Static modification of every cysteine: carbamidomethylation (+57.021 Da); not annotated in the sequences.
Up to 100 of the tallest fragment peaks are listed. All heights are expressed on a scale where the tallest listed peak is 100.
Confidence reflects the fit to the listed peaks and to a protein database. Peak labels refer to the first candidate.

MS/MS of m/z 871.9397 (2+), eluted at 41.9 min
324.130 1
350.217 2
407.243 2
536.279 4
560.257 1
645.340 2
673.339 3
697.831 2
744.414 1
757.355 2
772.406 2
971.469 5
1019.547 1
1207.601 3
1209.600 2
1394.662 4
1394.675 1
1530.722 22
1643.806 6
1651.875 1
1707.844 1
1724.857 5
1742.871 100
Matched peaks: {"int HGE": 324.130, "b3": 350.217, "b4": 407.243, "b5": 536.279, "a6": 645.340, "b6": 673.339, "a7": 744.414, "y12-NH3^2+": 757.355, "b7": 772.406, "y7": 971.469, "y9": 1207.601, "y12": 1530.722, "y13": 1643.806, "p": 1742.871}
Peptide call: VLHGEHVVFYCLNR (near certain, 99%)
PTMs: only the fixed ones | Monoisotopic mass: 1741.8722 Da | Mass error: -4.2 ppm | Matched intensity: 89% | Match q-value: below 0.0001

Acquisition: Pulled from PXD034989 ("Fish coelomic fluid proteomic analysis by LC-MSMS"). Enzyme used for proteolysis: trypsin. The experiment used timsTOF Pro as its mass spectrometer.